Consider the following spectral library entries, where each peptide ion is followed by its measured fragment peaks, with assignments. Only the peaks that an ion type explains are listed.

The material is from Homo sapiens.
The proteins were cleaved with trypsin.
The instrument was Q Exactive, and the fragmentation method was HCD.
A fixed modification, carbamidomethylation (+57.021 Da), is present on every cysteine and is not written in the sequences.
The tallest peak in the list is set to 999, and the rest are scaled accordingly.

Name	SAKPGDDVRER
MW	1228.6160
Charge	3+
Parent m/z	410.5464
m/z | интенсивность | отнесение
---: | ---: | ---:
88.040 | 31 | D immonium
101.108 | 46 | K immonium
102.055 | 72 | E immonium
112.087 | 81 | R-NH3 immonium
131.082 | 255 | a2
157.109 | 25 | y1-H2O
158.092 | 44 | y1-NH3
159.077 | 70 | b2
175.119 | 303 | y1
270.109 | 49 | internal PGD
271.656 | 38 | y4-NH3^2
280.169 | 847 | y4^2
286.151 | 20 | y2-H2O
304.161 | 31 | y2
337.682 | 214 | y5^2
385.136 | 160 | internal PGDD
385.217 | 17 | internal VRE
395.198 | 32 | y6^2
423.706 | 84 | y7^2
443.233 | 31 | y3-NH3
463.228 | 49 | y8-H2O^2
463.723 | 80 | y8-NH3^2
472.234 | 999 | y8^2
536.281 | 64 | y9^2
542.303 | 31 | y4-NH3
559.331 | 41 | y4
829.385 | 62 | y7-NH3
846.399 | 24 | y7
$$$$
Reliability: 99%

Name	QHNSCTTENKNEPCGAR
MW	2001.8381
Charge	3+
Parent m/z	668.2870
m/z | интенсивность | отнесение
---: | ---: | ---:
158.093 | 30 | y1-NH3
175.119 | 66 | y1
243.146 | 30 | internal NK
248.114 | 227 | b2-H2O
249.098 | 494 | b2-NH3
266.125 | 46 | b2
280.635 | 44 | y5^2
303.178 | 40 | y3
362.156 | 35 | b3-H2O
363.142 | 170 | b3-NH3
449.189 | 54 | b4-H2O
560.262 | 999 | y5
671.294 | 48 | y6-H2O
689.306 | 269 | y6
785.335 | 40 | y7-H2O
803.346 | 463 | y7
869.368 | 48 | y15^2
931.441 | 48 | y8
1045.475 | 63 | y9
$$$$
Reliability: 99%

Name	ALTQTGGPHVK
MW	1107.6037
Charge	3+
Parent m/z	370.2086
m/z | интенсивность | отнесение
---: | ---: | ---:
84.045 | 127 | Q-NH3 immonium
84.081 | 196 | K-NH3 immonium
86.097 | 999 | L/I immonium
101.071 | 66 | Q immonium
110.071 | 84 | H immonium
129.102 | 225 | y1-H2O
130.087 | 129 | y1-NH3
147.113 | 202 | y1
157.134 | 507 | a2
185.129 | 90 | b2
212.102 | 43 | internal GGP
240.651 | 12 | y4^2
246.181 | 56 | y2
269.161 | 11 | y5^2
292.141 | 13 | internal GPH
297.672 | 28 | y6^2
348.197 | 20 | y7^2
349.162 | 12 | internal GGPH
383.242 | 24 | y3
403.219 | 21 | y8-H2O^2
423.218 | 25 | b9-H2O^2
423.709 | 18 | b9-NH3^2
444.245 | 28 | internal LTQT
480.296 | 43 | y4
537.315 | 27 | y5
594.337 | 97 | y6
695.384 | 150 | y7
806.424 | 12 | y8-NH3
$$$$
Reliability: 99%